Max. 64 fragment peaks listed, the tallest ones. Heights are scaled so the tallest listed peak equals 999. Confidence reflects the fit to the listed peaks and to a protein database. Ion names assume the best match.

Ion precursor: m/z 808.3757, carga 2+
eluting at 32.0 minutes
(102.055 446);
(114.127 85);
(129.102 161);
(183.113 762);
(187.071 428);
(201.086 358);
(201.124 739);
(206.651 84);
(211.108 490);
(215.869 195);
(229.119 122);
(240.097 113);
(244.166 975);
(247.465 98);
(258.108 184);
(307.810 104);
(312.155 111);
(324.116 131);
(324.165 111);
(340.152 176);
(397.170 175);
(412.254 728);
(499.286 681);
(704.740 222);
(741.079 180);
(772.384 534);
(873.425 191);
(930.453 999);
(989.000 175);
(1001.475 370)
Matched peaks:
  244.166 y2 +PK
  412.254 y4 +PA
  499.286 y5 +S
  772.384 y8 +SAD
  873.425 y9 +T
  930.453 y10 +G
  1001.475 y11 +A
  229.119 b2 +EV
  129.102 y1-18
  211.108 b2-18
  340.152 b3-18
  397.170 b4-18
  102.055 a1
  201.124 a2
  187.071 int. EG
  201.086 int. AE
  240.097 int. EGA-18
  258.108 int. EGA
Ranking:
1. EVEGAEAGTSADSPAPK (confidence 99%)
Modified residues: none | Chemical formula: C66H106N18O29 | Monoisotopic mass: 1614.7373 Da | Precursor mass error: -0.3 ppm | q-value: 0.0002 | Source protein: Putative tomosyn (A0A4D5REV9) | Protein positions: 963-979 | Protein's organism: Ixodes scapularis

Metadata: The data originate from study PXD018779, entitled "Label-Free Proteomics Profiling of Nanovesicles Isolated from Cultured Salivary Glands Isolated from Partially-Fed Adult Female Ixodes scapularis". Taxonomy: Ixodes scapularis. Salivary gland culture 24 h in vesicle-free L15C300; vesicles concentrated (300 kDa), sucrose gradient, ultracentrifuged; SDS-PAGE, silver stain, in-gel trypsin/Lys-C digestion, ZipTip; nanoLC C18 180 min gradient, Q Exactive HF DDA. Sample details: material: salivary gland extracellular vesicles; time: partially fed adult female, 24 hours ex vivo culture; medium: L15C300 vesicle-free medium; extract: sucrose gradient vesicle fraction. Proteolysis: trypsin. The measurements were made on Q Exactive HF.